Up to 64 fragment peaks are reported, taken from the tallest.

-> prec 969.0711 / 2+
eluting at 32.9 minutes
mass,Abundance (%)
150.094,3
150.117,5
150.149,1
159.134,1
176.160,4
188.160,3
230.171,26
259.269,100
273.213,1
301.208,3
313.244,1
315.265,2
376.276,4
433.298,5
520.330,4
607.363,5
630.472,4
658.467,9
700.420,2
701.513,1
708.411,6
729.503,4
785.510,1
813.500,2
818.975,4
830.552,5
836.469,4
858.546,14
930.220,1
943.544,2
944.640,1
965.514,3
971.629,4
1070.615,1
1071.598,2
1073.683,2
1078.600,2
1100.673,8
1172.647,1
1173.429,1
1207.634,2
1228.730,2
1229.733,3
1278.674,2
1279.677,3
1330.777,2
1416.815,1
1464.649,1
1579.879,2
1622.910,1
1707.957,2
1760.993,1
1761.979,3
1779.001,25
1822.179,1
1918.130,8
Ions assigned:
m/z 376.276: y1
m/z 433.298: y2
m/z 520.330: y3
m/z 607.363: y4
m/z 708.411: y5
m/z 836.469: y6
m/z 965.514: y7
m/z 1078.600: y8
m/z 1207.634: y9
m/z 1278.674: y10
m/z 301.208: b1
m/z 658.467: b2
m/z 729.503: b3
m/z 858.546: b4
m/z 971.629: b5
m/z 1100.673: b6
m/z 1228.730: b7
m/z 1416.815: b9
m/z 273.213: a1
m/z 630.472: a2
m/z 701.513: a3
m/z 830.552: a4
m/z 230.171: intact tag
m/z 1229.733: b7 M+1
m/z 1279.677: y10 M+1
Candidates, best first: {"[TMT6plex]-AK[TMT6plex]AEIEQTSSGK[TMT6plex] selected as M+1": 0.90}
Calculated mass: 1935.1245 Da
Precursor neutral mass: 1936.128 Da (M+1 peak)
Order not fixed by the main ion series: none

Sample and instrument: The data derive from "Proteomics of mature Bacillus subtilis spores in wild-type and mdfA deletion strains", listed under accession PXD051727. In terms of species, the sample is from Bacillus subtilis PY79. Recorded for this sample: strain: PY79; material: mature spores; extract: high pH reversed-phase peptide fraction; fraction: 4. The peptides result from digestion with trypsin. Mass spectrometer used: Orbitrap Fusion.